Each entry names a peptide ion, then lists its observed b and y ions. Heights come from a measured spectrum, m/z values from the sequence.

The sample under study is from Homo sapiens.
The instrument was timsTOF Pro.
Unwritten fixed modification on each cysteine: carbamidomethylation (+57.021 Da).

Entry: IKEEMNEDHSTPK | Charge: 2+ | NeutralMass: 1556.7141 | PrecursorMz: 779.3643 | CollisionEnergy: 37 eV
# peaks
1. mz 242.186 intens 0.853 (b(2)+)
2. mz 244.166 intens 1.000 (y(2)+)
3. mz 345.213 intens 0.706 (y(3)+)
4. mz 371.229 intens 0.574 (b(3)+)
5. mz 432.245 intens 0.794 (y(4)+)
6. mz 500.271 intens 0.382 (b(4)+)
7. mz 569.304 intens 0.500 (y(5)+)
8. mz 631.312 intens 0.721 (b(5)+)
9. mz 1058.457 intens 0.456 (y(9)+)
10. mz 1126.483 intens 0.632 (b(9)+)
11. mz 1314.563 intens 0.147 (b(11)+)
12. mz 1316.542 intens 0.353 (y(11)+)
//

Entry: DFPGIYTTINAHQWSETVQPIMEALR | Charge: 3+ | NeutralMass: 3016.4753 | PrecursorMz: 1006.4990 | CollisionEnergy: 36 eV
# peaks
1. mz 359.240 intens 0.252 (y(3)+)
2. mz 415.234 intens 0.495 (y(7)++)
3. mz 417.177 intens 0.565 (b(4)+)
4. mz 479.263 intens 0.565 (y(8)++)
5. mz 488.283 intens 0.596 (y(4)+)
6. mz 530.261 intens 0.889 (b(5)+)
7. mz 579.321 intens 0.111 (y(10)++)
8. mz 619.323 intens 0.556 (y(5)+)
9. mz 693.324 intens 0.505 (b(6)+)
10. mz 729.854 intens 0.626 (b(13)++)
11. mz 732.407 intens 0.586 (y(6)+)
12. mz 794.372 intens 0.111 (b(7)+)
13. mz 822.894 intens 0.626 (b(14)++)
14. mz 829.460 intens 0.727 (y(7)+)
15. mz 895.420 intens 0.232 (b(8)+)
16. mz 912.957 intens 0.455 (y(15)++)
17. mz 948.475 intens 0.606 (y(16)++)
18. mz 957.519 intens 0.505 (y(8)+)
19. mz 981.455 intens 0.404 (b(17)++)
20. mz 1005.497 intens 0.354 (y(17)++)
21. mz 1008.504 intens 0.121 (b(9)+)
22. mz 1030.989 intens 0.424 (b(18)++)
23. mz 1056.587 intens 0.101 (y(9)+)
24. mz 1062.039 intens 0.242 (y(18)++)
25. mz 1095.019 intens 1.000 (b(19)++)
26. mz 1112.563 intens 0.101 (y(19)++)
27. mz 1143.545 intens 0.242 (b(20)++)
28. mz 1157.635 intens 0.565 (y(10)+)
29. mz 1163.086 intens 0.141 (y(20)++)
30. mz 1193.584 intens 0.222 (b(11)+)
31. mz 1244.618 intens 0.293 (y(21)++)
32. mz 1286.677 intens 0.222 (y(11)+)
33. mz 1301.160 intens 0.606 (y(22)++)
34. mz 1329.671 intens 0.121 (y(23)++)
35. mz 1330.129 intens 0.263 (b(23)++)
36. mz 1365.647 intens 0.101 (b(24)++)
37. mz 1378.197 intens 0.101 (y(24)++)
//

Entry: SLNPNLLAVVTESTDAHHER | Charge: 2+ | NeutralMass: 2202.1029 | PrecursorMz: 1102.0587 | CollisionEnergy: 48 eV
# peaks
1. mz 315.166 intens 0.537 (b(3)+)
2. mz 441.220 intens 0.791 (y(3)+)
3. mz 526.262 intens 0.955 (b(5)+)
4. mz 578.279 intens 0.433 (y(4)+)
5. mz 639.346 intens 1.000 (b(6)+)
6. mz 649.316 intens 0.388 (y(5)+)
7. mz 752.430 intens 0.672 (b(7)+)
8. mz 764.343 intens 0.403 (y(6)+)
9. mz 823.467 intens 0.761 (b(8)+)
10. mz 865.391 intens 0.164 (y(7)+)
11. mz 922.536 intens 0.313 (b(9)+)
12. mz 952.423 intens 0.567 (y(8)+)
13. mz 1021.604 intens 0.582 (b(10)+)
14. mz 1081.466 intens 0.164 (y(9)+)
15. mz 1182.513 intens 0.149 (y(10)+)
16. mz 1281.582 intens 0.702 (y(11)+)
17. mz 1380.650 intens 0.627 (y(12)+)
18. mz 1451.687 intens 0.388 (y(13)+)
19. mz 1677.855 intens 0.313 (y(15)+)
//

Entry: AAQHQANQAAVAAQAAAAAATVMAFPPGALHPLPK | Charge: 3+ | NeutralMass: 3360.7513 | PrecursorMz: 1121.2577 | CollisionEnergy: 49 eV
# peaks
1. mz 271.140 intens 0.557 (b(3)+)
2. mz 408.199 intens 0.545 (b(4)+)
3. mz 460.720 intens 0.659 (b(9)++)
4. mz 513.808 intens 0.795 (y(10)++)
5. mz 536.258 intens 0.784 (b(5)+)
6. mz 545.773 intens 0.477 (b(11)++)
7. mz 607.295 intens 0.159 (b(6)+)
8. mz 680.839 intens 0.386 (b(14)++)
9. mz 704.445 intens 0.114 (y(6)+)
10. mz 716.358 intens 1.000 (b(15)++)
11. mz 721.338 intens 0.477 (b(7)+)
12. mz 751.877 intens 0.261 (b(16)++)
13. mz 787.395 intens 0.670 (b(17)++)
14. mz 822.914 intens 0.489 (b(18)++)
15. mz 858.432 intens 0.443 (b(19)++)
16. mz 893.951 intens 0.136 (b(20)++)
17. mz 991.470 intens 0.295 (b(10)+)
18. mz 994.009 intens 0.830 (b(22)++)
19. mz 1026.609 intens 0.466 (y(10)+)
20. mz 1059.529 intens 0.443 (b(23)++)
21. mz 1095.048 intens 0.500 (b(24)++)
22. mz 1161.576 intens 0.114 (b(12)+)
23. mz 1168.582 intens 0.318 (b(25)++)
24. mz 1244.715 intens 0.284 (y(12)+)
25. mz 1375.755 intens 0.284 (y(13)+)
//

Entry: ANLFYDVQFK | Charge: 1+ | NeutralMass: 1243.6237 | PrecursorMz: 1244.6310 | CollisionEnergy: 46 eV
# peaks
1. mz 422.240 intens 0.878 (y(3)+)
2. mz 521.308 intens 0.811 (y(4)+)
3. mz 724.330 intens 0.432 (b(6)+)
4. mz 799.398 intens 1.000 (y(6)+)
5. mz 823.398 intens 0.203 (b(7)+)
6. mz 951.457 intens 0.311 (b(8)+)
7. mz 1098.526 intens 0.703 (b(9)+)
//

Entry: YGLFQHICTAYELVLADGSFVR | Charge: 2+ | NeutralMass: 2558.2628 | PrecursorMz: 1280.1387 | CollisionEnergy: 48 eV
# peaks
1. mz 508.288 intens 0.233 (y(4)+)
2. mz 565.309 intens 0.558 (y(5)+)
3. mz 609.303 intens 0.604 (b(5)+)
4. mz 751.373 intens 0.954 (y(7)+)
5. mz 859.446 intens 0.465 (b(7)+)
6. mz 864.457 intens 1.000 (y(8)+)
7. mz 1019.477 intens 0.907 (b(8)+)
8. mz 1191.562 intens 0.488 (b(10)+)
9. mz 1354.625 intens 0.535 (b(11)+)
10. mz 1368.716 intens 0.628 (y(12)+)
11. mz 1439.753 intens 0.302 (y(13)+)
//

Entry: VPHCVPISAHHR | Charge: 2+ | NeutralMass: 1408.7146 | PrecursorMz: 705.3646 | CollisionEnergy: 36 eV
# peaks
1. mz 494.218 intens 0.705 (b(4)+)
2. mz 607.306 intens 1.000 (y(5)+)
3. mz 690.339 intens 0.410 (b(6)+)
4. mz 720.390 intens 0.787 (y(6)+)
5. mz 817.443 intens 0.869 (y(7)+)
6. mz 1076.542 intens 0.246 (y(9)+)
7. mz 1213.601 intens 0.377 (y(10)+)
//

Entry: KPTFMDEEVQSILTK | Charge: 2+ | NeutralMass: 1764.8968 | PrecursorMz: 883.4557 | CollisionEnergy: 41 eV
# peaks
1. mz 226.155 intens 0.640 (b(2)+)
2. mz 248.160 intens 0.680 (y(2)+)
3. mz 327.203 intens 1.000 (b(3)+)
4. mz 361.245 intens 0.250 (y(3)+)
5. mz 474.271 intens 0.300 (b(4)+)
6. mz 474.329 intens 0.400 (y(4)+)
7. mz 561.361 intens 0.540 (y(5)+)
8. mz 605.312 intens 0.670 (b(5)+)
9. mz 689.419 intens 0.520 (y(6)+)
10. mz 720.339 intens 0.110 (b(6)+)
11. mz 788.488 intens 0.930 (y(7)+)
12. mz 849.381 intens 0.990 (b(7)+)
13. mz 917.530 intens 0.520 (y(8)+)
14. mz 978.424 intens 0.630 (b(8)+)
15. mz 1046.573 intens 0.450 (y(9)+)
16. mz 1077.492 intens 0.100 (b(9)+)
17. mz 1161.600 intens 0.210 (y(10)+)
18. mz 1205.551 intens 0.120 (b(10)+)
19. mz 1292.583 intens 0.100 (b(11)+)
20. mz 1405.667 intens 0.210 (b(12)+)
//

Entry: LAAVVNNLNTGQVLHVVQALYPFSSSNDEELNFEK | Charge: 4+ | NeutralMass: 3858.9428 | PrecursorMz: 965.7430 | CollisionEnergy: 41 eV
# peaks
1. mz 256.166 intens 0.523 (b(3)+)
2. mz 276.155 intens 0.341 (y(2)+)
3. mz 355.234 intens 0.477 (b(4)+)
4. mz 423.224 intens 0.352 (y(3)+)
5. mz 454.302 intens 0.568 (b(5)+)
6. mz 537.267 intens 1.000 (y(4)+)
7. mz 612.773 intens 0.239 (y(10)++)
8. mz 650.351 intens 0.125 (y(5)+)
9. mz 682.388 intens 0.227 (b(7)+)
10. mz 772.931 intens 0.295 (b(15)++)
11. mz 779.393 intens 0.273 (y(6)+)
12. mz 795.472 intens 0.273 (b(8)+)
13. mz 821.865 intens 0.830 (y(14)++)
14. mz 822.465 intens 0.375 (b(16)++)
15. mz 871.999 intens 0.500 (b(17)++)
16. mz 908.436 intens 0.114 (y(7)+)
17. mz 936.029 intens 0.591 (b(18)++)
18. mz 959.939 intens 0.114 (y(16)++)
19. mz 971.547 intens 0.750 (b(19)++)
20. mz 995.457 intens 0.114 (y(17)++)
21. mz 1023.463 intens 0.239 (y(8)+)
22. mz 1028.089 intens 0.625 (b(20)++)
23. mz 1067.584 intens 0.295 (b(11)+)
24. mz 1109.621 intens 0.125 (b(21)++)
25. mz 1137.506 intens 0.330 (y(9)+)
26. mz 1224.538 intens 0.693 (y(10)+)
27. mz 1311.570 intens 0.125 (y(11)+)
28. mz 1545.670 intens 0.284 (y(13)+)
//

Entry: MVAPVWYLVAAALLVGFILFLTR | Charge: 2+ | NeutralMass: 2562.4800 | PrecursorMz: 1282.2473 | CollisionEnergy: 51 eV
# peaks
1. mz 302.153 intens 0.889 (b(3)+)
2. mz 847.417 intens 0.426 (b(7)+)
3. mz 960.501 intens 0.185 (b(8)+)
4. mz 966.577 intens 0.778 (y(8)+)
5. mz 1059.570 intens 0.722 (b(9)+)
6. mz 1065.646 intens 0.204 (y(9)+)
7. mz 1178.730 intens 0.407 (y(10)+)
8. mz 1362.851 intens 1.000 (y(12)+)
//

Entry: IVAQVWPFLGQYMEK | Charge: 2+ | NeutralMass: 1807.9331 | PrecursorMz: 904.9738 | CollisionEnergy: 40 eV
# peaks
1. mz 213.160 intens 0.387 (b(2)+)
2. mz 276.155 intens 0.208 (y(2)+)
3. mz 284.197 intens 0.058 (b(3)+)
4. mz 407.196 intens 0.191 (y(3)+)
5. mz 412.255 intens 0.578 (b(4)+)
6. mz 511.324 intens 0.515 (b(5)+)
7. mz 570.259 intens 0.277 (y(4)+)
8. mz 697.403 intens 0.457 (b(6)+)
9. mz 698.318 intens 0.214 (y(5)+)
10. mz 755.339 intens 1.000 (y(6)+)
11. mz 794.456 intens 0.156 (b(7)+)
12. mz 868.423 intens 0.249 (y(7)+)
13. mz 941.524 intens 0.058 (b(8)+)
14. mz 1015.492 intens 0.058 (y(8)+)
15. mz 1112.545 intens 0.451 (y(9)+)
16. mz 1298.624 intens 0.289 (y(10)+)
17. mz 1397.692 intens 0.075 (y(11)+)
18. mz 1525.751 intens 0.277 (y(12)+)
19. mz 1596.788 intens 0.069 (y(13)+)
//